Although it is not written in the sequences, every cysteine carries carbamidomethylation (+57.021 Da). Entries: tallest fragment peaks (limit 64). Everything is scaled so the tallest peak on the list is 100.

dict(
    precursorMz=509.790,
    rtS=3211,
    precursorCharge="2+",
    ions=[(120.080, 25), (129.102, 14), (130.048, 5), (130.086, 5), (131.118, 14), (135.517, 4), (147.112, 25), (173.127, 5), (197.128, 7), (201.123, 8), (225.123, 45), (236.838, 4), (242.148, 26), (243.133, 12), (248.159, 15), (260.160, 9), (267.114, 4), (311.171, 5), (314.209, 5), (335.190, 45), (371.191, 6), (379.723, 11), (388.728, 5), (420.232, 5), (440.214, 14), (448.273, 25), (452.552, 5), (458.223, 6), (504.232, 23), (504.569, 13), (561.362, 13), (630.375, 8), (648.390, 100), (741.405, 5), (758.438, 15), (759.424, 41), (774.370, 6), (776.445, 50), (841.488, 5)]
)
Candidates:
  (ac)-SLQSLLSTK | 99%
Mods: acetylation on the N-terminus
Molecular formula: C44H79N11O16
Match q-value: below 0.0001
Organism: Caenorhabditis elegans
Order not fixed by the main ion series: none
Fragment annotation: 129.102 (y1-H2O), 130.048 (b1), 130.086 (y1-NH3), 147.112 (y1), 173.127 (SL-CO internal), 201.123 (SL internal), 225.123 (b2-H2O), 242.148 (LQ internal), 243.133 (b2), 248.159 (y2), 335.190 (y3), 371.191 (b3), 379.723 (y7-H2O^2), 388.728 (y7^2), 440.214 (b4-H2O), 448.273 (y4), 458.223 (b4), 561.362 (y5), 630.375 (y6-H2O), 648.390 (y6), 758.438 (y7-H2O), 759.424 (y7-NH3), 776.445 (y7)

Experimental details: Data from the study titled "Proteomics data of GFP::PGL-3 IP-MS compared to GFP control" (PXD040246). Sample source (organism): Caenorhabditis elegans. Conditions of this sample: material: embryos; treatment: heat stress (26 °C); extract: GFP-Trap immunoprecipitation. For digestion, trypsin was used. Measured on Orbitrap Exploris 480 (HCD).